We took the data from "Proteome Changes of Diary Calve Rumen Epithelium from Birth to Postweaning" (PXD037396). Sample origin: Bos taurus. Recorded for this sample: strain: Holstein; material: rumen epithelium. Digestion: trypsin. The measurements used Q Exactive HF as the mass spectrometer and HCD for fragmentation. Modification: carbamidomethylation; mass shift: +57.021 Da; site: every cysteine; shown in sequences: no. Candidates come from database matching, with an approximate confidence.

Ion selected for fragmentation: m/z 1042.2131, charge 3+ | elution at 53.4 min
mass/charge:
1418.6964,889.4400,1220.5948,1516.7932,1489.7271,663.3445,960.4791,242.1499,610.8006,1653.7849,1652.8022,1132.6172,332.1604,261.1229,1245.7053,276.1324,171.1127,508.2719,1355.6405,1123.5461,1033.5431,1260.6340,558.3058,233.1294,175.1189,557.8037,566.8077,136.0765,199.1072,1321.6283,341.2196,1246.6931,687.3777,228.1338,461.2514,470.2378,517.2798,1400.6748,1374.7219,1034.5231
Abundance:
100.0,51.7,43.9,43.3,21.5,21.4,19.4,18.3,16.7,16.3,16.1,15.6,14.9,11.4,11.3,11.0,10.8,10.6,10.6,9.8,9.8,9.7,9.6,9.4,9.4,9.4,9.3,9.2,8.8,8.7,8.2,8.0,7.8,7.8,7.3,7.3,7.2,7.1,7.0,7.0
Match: FQGKPFNLTVIQVYAPTPYAPEPEVYR
Chance of being right: 0.99
Also possible: none
Molecular formula: C149H218N34O40 | Matched intensity: 83% | Bond coverage: 17 of 26 | Order taken from the database: F1-Q2, G3-K4, F6-T9, P21-E22, P23-Y26
Peak assignments: y1 175.1189, y5 663.3445, y7 889.4400, y8 960.4791, y9 1123.5461, y10 1220.5948, y10(2+) 610.8006, y11 1321.6283, y12 1418.6964, y13 1489.7271, y14 1652.8022, b2 276.1324, b4 461.2514, b5 558.3058, b9 1033.5431, b9(2+) 517.2798, b10 1132.6172, b10(2+) 566.8077, b11 1245.7053, b12(2+) 687.3777, y12-H2O 1400.6748, b9-H2O(2+) 508.2719, b10-H2O(2+) 557.8037, PT-CO internal 171.1127, PT internal 199.1072, NL internal 228.1338, PY-CO internal 233.1294, IQ internal 242.1499, PY internal 261.1229, YAP internal 332.1604, VIQ internal 341.2196, Y immonium 136.0765